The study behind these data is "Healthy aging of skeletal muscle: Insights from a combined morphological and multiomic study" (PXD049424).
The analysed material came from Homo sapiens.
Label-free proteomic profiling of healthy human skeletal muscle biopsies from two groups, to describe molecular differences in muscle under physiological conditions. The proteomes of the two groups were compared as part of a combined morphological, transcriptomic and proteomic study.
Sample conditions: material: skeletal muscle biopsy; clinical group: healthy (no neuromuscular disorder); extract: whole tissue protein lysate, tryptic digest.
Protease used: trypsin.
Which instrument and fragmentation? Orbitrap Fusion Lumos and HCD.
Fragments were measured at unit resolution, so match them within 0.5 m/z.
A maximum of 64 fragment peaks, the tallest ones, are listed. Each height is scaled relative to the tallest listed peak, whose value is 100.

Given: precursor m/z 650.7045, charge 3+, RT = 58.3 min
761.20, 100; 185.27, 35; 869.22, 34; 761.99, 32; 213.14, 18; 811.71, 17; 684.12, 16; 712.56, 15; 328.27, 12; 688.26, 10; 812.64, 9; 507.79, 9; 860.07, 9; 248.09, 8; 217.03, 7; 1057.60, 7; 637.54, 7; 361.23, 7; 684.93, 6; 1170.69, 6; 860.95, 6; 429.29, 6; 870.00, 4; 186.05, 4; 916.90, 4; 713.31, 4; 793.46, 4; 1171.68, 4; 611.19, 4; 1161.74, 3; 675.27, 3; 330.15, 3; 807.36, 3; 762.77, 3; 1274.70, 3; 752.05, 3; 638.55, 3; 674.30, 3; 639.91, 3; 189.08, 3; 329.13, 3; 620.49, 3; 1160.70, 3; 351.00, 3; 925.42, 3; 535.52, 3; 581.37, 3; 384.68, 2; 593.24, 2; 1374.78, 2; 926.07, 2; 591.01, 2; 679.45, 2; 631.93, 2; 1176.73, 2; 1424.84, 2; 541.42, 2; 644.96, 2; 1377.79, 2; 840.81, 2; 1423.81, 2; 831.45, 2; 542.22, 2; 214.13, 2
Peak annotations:
185.27  a2
213.14  b2
248.09  y2
328.27  b3
361.23  y3
429.29  b4
507.79  y14+++
674.30  y6
684.12  y12++
712.56  y13++
761.20  y14++
811.71  y15++
860.07  y16-H2O++
869.22  y16++
1057.60  y9
1170.69  y10
1171.68  y10 isotope
1423.81  y13
1424.84  y13 isotope
Best hit: VLDTPGPVLNLRPTDITK via the M+1 peak
Assignment confidence: good
Mods: none
Formula: C87H149N23O27
From protein: Titin (TTN, Q8WZ42)
Residues: 21791-21808
Measured neutral mass: 1949.092 Da (M+1 peak)